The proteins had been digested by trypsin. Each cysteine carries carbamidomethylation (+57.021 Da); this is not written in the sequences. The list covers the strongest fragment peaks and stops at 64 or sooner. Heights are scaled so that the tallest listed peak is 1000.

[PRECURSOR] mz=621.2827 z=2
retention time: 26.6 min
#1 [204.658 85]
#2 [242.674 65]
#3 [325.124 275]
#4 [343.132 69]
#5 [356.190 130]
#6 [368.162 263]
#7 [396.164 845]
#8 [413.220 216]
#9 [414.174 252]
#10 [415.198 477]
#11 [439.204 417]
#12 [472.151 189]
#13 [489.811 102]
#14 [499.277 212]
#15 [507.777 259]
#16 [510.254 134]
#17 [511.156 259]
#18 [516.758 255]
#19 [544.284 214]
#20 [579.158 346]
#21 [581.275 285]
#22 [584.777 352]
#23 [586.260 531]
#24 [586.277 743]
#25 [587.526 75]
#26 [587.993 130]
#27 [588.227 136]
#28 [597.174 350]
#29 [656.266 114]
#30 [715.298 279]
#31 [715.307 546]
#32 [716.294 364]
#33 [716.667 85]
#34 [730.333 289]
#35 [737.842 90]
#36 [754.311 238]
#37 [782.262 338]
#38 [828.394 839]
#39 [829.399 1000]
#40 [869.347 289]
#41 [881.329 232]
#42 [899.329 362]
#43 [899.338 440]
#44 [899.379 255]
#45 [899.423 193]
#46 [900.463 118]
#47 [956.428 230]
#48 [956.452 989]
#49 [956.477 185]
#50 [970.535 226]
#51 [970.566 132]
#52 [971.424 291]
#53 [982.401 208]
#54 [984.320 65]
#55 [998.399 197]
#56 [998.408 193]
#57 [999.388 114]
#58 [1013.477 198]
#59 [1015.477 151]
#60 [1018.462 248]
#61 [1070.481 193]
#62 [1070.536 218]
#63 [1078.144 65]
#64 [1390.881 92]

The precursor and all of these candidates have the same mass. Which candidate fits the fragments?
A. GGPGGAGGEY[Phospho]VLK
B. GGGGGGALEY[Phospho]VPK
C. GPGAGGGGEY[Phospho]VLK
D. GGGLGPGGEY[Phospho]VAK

Choice B (GGGGGGALEY[Phospho]VPK).

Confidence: high
Peak assignments:
- 325.12: b6-H2O
- 343.13: b6
- 396.16: b7-H2O
- 414.17: b7
- 472.15: int(EY[Phospho]V)
- 586.26: y4
- 715.31: y5
- 828.39: y6
- 881.33: b10-H2O
- 899.33: b10
- 899.42: y7
- 956.45: y8
- 998.40: b11
- 1013.48: y9
- 1070.48: y10